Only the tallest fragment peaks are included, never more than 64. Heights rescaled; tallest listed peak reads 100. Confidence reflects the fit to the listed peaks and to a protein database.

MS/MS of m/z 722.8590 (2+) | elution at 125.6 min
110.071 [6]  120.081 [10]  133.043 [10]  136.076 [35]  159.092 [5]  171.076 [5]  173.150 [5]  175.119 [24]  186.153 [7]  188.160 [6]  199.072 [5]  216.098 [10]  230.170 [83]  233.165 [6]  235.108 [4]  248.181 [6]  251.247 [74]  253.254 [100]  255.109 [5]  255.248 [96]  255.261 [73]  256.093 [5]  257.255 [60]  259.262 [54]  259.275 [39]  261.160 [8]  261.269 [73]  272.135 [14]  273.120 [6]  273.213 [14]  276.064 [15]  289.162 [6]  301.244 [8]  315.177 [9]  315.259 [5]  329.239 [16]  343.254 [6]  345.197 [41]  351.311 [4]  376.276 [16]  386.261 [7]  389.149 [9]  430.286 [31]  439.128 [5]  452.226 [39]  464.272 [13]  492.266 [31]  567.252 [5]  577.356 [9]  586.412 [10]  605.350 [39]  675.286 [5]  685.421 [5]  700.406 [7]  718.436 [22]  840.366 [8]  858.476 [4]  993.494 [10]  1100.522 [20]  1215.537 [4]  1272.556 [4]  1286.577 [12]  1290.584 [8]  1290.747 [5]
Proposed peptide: [TMT6plex]-DFLLC[Carbamidomethyl]DYNR (0.99)
PTMs: a TMT 6/10/11-plex tag on the N-terminus and carbamidomethylation on C5
Formula: C61[13C]4H98N15[15N]O19S
Theoretical neutral mass: 1443.7019 Da
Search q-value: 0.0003
Source protein: F-actin-capping protein subunit beta (MGAL_10B051770, A0A8B6EAL5)
Taxon: Mytilus galloprovincialis
Fragment ions: 175.119 is y1, 289.162 is y2, 452.226 is y3, 567.252 is y4, 840.366 is y6, 1100.522 is y8, 345.197 is b1, 492.266 is b2, 605.350 is b3, 718.436 is b4, 993.494 is b6, 272.135 is y2-NH3, 464.272 is a2, 577.356 is a3, 389.149 is internal LC[Carbamidomethyl]D, 439.128 is internal C[Carbamidomethyl]DY, 120.081 is imm. F, 133.043 is imm. C(cam), 136.076 is imm. Y, 230.170 is whole tag

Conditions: The sample originates from Mytilus galloprovincialis. Digest: trypsin. The peptides were measured on LTQ Orbitrap Elite.